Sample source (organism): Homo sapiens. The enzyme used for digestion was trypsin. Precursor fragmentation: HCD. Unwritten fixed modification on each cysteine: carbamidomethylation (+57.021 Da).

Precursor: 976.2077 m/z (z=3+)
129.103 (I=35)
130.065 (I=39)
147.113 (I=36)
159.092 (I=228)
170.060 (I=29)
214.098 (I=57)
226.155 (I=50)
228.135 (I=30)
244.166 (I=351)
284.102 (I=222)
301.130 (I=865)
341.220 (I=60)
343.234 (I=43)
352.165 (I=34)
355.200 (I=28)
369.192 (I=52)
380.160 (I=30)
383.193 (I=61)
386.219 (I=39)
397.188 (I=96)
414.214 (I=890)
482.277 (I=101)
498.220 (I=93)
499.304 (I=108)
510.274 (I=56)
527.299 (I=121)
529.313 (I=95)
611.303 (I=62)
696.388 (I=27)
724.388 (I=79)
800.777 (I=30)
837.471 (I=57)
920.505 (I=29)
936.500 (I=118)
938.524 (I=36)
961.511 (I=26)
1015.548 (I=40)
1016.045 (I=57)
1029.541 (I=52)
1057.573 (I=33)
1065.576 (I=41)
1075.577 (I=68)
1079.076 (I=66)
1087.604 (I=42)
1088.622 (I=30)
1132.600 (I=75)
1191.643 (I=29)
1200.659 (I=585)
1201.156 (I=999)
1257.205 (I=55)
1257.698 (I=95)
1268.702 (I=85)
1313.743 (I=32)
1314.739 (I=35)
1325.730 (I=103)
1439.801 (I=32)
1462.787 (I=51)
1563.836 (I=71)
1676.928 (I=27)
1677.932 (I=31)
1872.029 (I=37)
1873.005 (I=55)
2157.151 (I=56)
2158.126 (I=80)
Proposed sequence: WNLIPEGVDILITHGPPLGFLDWVPK, probability 90%
Modified residues: none; Chemical formula: C142H212N32O35; Calculated monoisotopic mass: 2925.5793 Da; Precursor mass error: +7.5 ppm; Explained intensity: 80%; Bond coverage: 14 of 25; Source protein: Metallophosphoesterase domain-containing protein 1 (MPPED1, O15442); Position in protein: 232-257; Organism: Homo sapiens; Precursor neutral mass: 2925.601 Da; Residues whose order the peaks leave open: W1-N2, P5-E6, G7-L11, P16-L18, G19-D22
Fragment ions:
ion	m/z
y1-H2O	129.103
y1	147.113
Imm-W	159.092
y2-H2O	226.155
internal-NL	228.135
y2	244.166
b2-NH3	284.102
b2	301.130
internal-NLI	341.220
y3	343.234
internal-PEGV	383.193
a3	386.219
b3-NH3	397.188
b3	414.214
internal-PEGVD	498.220
a4	499.304
b4-NH3	510.274
b4	527.299
y4	529.313
internal-PEGVDI	611.303
y8	961.511
y9-NH3	1057.573
y20++	1087.604
y22-H2O++	1191.643
y22++	1200.659
y22++ 13C	1201.156
y23++	1257.205
y23++ 13C	1257.698
y11	1268.702
y24++	1313.743
y12	1325.730
y13	1462.787
y14	1563.836
y15	1676.928
y15 13C	1677.932